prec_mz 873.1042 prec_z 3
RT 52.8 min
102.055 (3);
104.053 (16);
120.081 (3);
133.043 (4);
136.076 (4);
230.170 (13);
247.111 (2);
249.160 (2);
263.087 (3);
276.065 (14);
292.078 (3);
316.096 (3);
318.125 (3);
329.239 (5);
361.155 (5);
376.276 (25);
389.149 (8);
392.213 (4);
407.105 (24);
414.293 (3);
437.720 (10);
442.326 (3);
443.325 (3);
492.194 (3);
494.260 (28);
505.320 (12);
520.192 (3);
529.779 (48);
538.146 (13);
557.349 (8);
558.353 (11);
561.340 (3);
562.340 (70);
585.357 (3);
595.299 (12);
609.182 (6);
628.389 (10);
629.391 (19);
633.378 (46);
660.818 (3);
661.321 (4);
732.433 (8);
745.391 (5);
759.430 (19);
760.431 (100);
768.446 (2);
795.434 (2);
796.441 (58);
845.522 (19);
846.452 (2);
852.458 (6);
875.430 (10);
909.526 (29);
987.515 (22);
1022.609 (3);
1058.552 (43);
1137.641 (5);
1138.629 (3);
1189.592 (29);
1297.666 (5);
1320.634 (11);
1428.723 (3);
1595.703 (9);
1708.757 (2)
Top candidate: (tmt)-ALGGGC(cam)ELAMMC(cam)DIIYAGEK(tmt)
Reliability: 0.99
Lower-ranked matches: none in contention
Modified residues: a TMT 6/10/11-plex tag on the N-terminus, carbamidomethylation on C6, carbamidomethylation on C12 and a TMT 6/10/11-plex tag on K20
Chemical formula: C106[13C]8H187N25[15N]2O34S4
Monoisotopic mass: 2616.2826 Da
Precursor error: +3.1 ppm
Backbone bonds with an ion: 15 of 19
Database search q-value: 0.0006
Protein match: Enoyl-CoA hydratase, mitochondrial (Echs1, P14604)
Residues: 138-157
Organism: Rattus norvegicus
Observed mass: 2616.291 Da
Residues whose order the peaks leave open: A1-L2, E7-L8
Peak assignments: 102.055 is imm(E) | 104.053 is imm(M) | 133.043 is imm(C(cam)) | 136.076 is imm(Y) | 230.170 is intact tag | 263.087 is internal MM | 276.065 is internal C(cam)D | 292.078 is internal MC(cam) | 376.276 is y1 | 389.149 is internal C(cam)DI | 407.105 is internal MC(cam)D | 414.293 is b2 | 505.320 is y2 | 520.192 is internal MC(cam)DI | 538.146 is internal MMC(cam)D | 562.340 is y3 | 585.357 is b5 | 633.378 is y4 | 745.391 is b6 | 796.441 is y5 | 909.526 is y6 | 987.515 is b8 | 1022.609 is y7 | 1058.552 is b9 | 1137.641 is y8 | 1189.592 is b10 | 1297.666 is y9 | 1320.634 is b11 | 1595.703 is b13

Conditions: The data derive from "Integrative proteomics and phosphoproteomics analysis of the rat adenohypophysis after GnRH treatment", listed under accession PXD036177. Sample origin: Rattus norvegicus. Experimental condition: material: adenohypophysis; multiplexed conditions: negative control and GnRH (gonadorelin) treated. Peptides were generated by digestion with trypsin. Data were collected with HCD fragmentation on Q Exactive HF.